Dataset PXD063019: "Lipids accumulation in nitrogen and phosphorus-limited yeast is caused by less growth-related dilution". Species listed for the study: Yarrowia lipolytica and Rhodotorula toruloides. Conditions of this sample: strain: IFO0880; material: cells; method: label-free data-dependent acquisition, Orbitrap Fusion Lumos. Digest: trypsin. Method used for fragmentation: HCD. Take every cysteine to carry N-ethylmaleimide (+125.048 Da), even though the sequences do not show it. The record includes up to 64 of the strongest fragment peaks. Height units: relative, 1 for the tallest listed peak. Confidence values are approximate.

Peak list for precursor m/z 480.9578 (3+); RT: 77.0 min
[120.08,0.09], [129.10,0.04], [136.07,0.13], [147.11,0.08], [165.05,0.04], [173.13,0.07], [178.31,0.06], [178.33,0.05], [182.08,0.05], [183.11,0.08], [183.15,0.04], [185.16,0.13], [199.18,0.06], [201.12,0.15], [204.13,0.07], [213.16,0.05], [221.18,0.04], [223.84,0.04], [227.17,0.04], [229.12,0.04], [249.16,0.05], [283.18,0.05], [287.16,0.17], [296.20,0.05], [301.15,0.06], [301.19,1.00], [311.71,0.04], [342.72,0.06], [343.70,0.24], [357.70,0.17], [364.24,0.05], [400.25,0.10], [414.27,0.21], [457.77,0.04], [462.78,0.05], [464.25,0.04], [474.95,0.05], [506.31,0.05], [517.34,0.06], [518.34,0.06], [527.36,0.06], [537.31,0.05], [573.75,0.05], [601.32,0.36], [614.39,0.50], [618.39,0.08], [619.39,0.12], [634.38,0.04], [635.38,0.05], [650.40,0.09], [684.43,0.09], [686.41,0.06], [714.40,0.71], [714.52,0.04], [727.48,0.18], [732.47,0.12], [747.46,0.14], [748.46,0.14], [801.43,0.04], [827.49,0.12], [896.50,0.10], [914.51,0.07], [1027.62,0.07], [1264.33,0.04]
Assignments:
y1+ +K: 147.11
y2+ +G: 204.13
y3+ +P: 301.19
y4+ +I: 414.27
y5+ +L: 527.36
y6+ +S: 614.39
y7+ +L: 727.48
y7++: 364.24
b5+: 601.32
b6+ +L: 714.40
b6++: 357.70
b7+ +L: 827.49
b8+ +S: 914.51
b8++: 457.77
y1-H2O+: 129.10
y3-H2O+: 283.18
y10-NH3++: 517.34
b5-CH4SO+: 537.31
b6-CH4SO+: 650.40
b8-H2O+: 896.50
a6+: 686.41
prec-H2O+++: 474.95
internal LS-CO: 173.13
internal LS-H2O: 183.11
internal LL-CO: 199.18
internal LS: 201.12
internal LL: 227.17
Candidate: SM(ox)RPLLLSLIPGK (0.99)
Calculated mass: 1439.8534 Da
Precursor error: -1.3 ppm
Bond coverage: 8 of 12
Order not fixed by the main ion series: S1-L5